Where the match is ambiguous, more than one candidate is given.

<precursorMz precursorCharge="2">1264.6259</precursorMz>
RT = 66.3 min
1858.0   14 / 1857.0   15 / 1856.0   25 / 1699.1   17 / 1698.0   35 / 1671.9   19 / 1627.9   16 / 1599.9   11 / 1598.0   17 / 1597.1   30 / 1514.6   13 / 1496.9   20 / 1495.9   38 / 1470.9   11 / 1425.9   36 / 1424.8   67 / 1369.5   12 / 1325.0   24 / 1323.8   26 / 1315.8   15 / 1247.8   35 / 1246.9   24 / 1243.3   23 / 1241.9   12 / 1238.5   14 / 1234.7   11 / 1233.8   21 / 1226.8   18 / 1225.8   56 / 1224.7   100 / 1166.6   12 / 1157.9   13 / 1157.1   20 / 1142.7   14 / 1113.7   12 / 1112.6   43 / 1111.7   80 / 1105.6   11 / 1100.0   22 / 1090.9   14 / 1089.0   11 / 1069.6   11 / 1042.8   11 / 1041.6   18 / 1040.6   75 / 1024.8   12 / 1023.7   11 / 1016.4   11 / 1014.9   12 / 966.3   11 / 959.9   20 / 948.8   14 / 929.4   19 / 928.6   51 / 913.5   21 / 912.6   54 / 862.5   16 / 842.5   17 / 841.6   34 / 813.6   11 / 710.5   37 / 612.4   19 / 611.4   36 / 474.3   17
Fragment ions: 474.3 (y4), 611.4 (y5), 612.4 (y5 isotope), 710.5 (y6), 813.6 (b9-H2O), 841.6 (y7), 842.5 (y7 isotope), 912.6 (y8), 913.5 (y8 isotope), 928.6 (y18++), 1023.7 (y9-NH3), 1040.6 (y9), 1041.6 (y9 isotope), 1111.7 (y10), 1112.6 (y10 isotope), 1157.1 (y23++), 1224.7 (y11), 1225.8 (y11 isotope), 1323.8 (y12), 1325.0 (y12 isotope), 1424.8 (y13), 1425.9 (y13 isotope), 1470.9 (b16-H2O), 1495.9 (y14), 1496.9 (y14 isotope), 1597.1 (y15), 1598.0 (y15 isotope), 1599.9 (b17-NH3), 1698.0 (y16), 1699.1 (y16 isotope), 1856.0 (y18), 1857.0 (y18 isotope)
Best candidate: TNDVAGDGTTTATVLAQAMVHEGLR
Probability: 0.99
PTMs: none
Formula: C104H174N32O39S
Calculated monoisotopic mass: 2527.2337 Da
Precursor mass error: +1.4 ppm
Intensity explained: 69%
Cleavages seen: 15 of 24
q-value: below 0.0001
Measured neutral mass: 2527.237 Da

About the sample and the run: Species sampled: Cutibacterium granulosum DSM 20700. Protease used: trypsin. Spectra were acquired by CID fragmentation; the instrument was Orbitrap Fusion Lumos. Low-resolution MS/MS; allow 0.5 m/z on fragment masses.